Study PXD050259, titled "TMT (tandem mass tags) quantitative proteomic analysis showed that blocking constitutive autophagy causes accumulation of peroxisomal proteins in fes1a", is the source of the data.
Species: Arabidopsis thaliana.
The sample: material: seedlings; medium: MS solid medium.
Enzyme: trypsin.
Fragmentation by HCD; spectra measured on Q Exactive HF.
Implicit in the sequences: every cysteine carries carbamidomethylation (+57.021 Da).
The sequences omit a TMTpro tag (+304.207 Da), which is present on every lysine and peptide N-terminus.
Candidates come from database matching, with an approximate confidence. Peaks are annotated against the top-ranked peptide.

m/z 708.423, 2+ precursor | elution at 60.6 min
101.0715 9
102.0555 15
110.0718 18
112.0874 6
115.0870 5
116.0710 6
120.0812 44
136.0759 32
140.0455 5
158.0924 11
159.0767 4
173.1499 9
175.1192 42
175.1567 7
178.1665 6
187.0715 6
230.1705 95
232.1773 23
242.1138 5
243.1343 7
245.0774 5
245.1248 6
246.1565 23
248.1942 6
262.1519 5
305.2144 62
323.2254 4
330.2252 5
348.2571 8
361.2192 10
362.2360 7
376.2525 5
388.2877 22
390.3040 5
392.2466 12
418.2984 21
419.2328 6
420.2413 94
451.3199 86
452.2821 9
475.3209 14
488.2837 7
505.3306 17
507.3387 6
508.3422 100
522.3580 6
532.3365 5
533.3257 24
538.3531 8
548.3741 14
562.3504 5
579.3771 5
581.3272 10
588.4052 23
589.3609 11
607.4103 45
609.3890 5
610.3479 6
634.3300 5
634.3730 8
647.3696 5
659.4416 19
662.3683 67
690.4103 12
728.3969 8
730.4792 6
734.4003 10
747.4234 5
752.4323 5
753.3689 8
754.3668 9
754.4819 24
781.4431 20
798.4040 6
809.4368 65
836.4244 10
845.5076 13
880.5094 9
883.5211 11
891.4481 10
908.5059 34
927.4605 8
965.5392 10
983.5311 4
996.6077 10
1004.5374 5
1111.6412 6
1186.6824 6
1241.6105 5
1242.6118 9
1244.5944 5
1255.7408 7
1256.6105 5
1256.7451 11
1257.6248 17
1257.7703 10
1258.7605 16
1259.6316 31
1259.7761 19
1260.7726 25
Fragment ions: 451.3199 y1 +K, 508.3422 y2 +G, 607.4103 y3 +V, 754.4819 y4 +F, 883.5211 y5 +E, 996.6077 y6 +I, 420.2413 b1 +D, 533.3257 b2 +I, 662.3683 b3 +E, 809.4368 b4 +F, 908.5059 b5 +V, 392.2466 a1, 505.3306 a2, 634.3730 a3, 781.4431 a4, 880.5094 a5, 102.0555 imm. E, 120.0812 imm. F, 305.2144 tag ion
Best match: DIEFVGK
Confidence: almost certain, 99%
Elemental formula: C53[13C]14H108N10[15N]4O18; Share of listed intensity explained: 45%; Bonds covered: 6 of 6; Order not fixed by the main ion series: none